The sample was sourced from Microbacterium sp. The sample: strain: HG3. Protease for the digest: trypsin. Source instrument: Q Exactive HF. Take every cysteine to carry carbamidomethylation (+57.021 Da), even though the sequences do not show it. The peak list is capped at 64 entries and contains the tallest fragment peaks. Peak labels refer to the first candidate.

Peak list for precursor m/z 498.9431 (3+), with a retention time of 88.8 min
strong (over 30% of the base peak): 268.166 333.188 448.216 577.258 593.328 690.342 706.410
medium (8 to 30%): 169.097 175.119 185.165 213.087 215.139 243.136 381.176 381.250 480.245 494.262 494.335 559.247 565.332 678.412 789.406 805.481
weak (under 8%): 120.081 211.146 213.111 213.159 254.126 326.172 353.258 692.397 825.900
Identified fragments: 175.119: y1 | 333.188: y3 | 448.216: y4 | 577.258: y5 | 690.342: y6 | 789.406: y7 | 211.146: b2 | 326.172: b3 | 494.262: b5 | 593.328: b6 | 706.410: b7 | 805.481: b8 | 559.247: y5-H2O | 565.332: a6 | 169.097: internal PA | 185.165: internal VL-CO | 213.087: internal PD | 213.159: internal VL | 215.139: internal LE-CO | 243.136: internal LE | 268.166: internal PAV | 381.176: internal PDPA | 381.250: internal PAVL | 480.245: internal PDPAV
Peptide matches:
1) LPDPAVLVLEDGTR | very strong
Elemental formula: C66H111N17O22 | Theoretical neutral mass: 1493.8090 Da | Matched intensity: 93% | Bonds covered: 10 of 13 | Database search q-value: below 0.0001 | Source protein: Carbamoyl phosphate synthase small chain (carA, A0A4Y4B5E5)